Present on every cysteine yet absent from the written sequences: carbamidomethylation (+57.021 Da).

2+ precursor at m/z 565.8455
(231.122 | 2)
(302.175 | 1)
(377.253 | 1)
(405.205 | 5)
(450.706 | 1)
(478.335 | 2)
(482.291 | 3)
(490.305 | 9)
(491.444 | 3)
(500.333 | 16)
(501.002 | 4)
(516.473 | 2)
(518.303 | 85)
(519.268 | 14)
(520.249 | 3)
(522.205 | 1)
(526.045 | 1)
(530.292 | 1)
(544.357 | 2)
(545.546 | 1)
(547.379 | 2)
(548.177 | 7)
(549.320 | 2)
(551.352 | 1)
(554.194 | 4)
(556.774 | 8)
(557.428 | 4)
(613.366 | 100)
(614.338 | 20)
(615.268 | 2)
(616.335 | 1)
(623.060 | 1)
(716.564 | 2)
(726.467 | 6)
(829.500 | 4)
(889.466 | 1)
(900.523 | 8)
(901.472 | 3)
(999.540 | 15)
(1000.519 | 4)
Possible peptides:
* AGIYIPTLAVL - high, 90%
Chemical formula: C55H91N11O14 | Calculated mass: 1129.6747 Da | Error: +1.5 ppm | Source protein: Lysosomal protective protein (CTSA, P10619) | Location: 180-190 | Precursor neutral mass: 1129.676 Da
Fragment matches: y7 (726.467), b4 (405.205), b5 (518.303), b8 (829.500), b9 (900.523), a5 (490.305)

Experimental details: The sample was obtained from Homo sapiens. Sample conditions: method: Orbitrap Fusion Lumos, chymotrypsin digest, CID. Enzyme used for proteolysis: chymotrypsin. Fragmented by CID.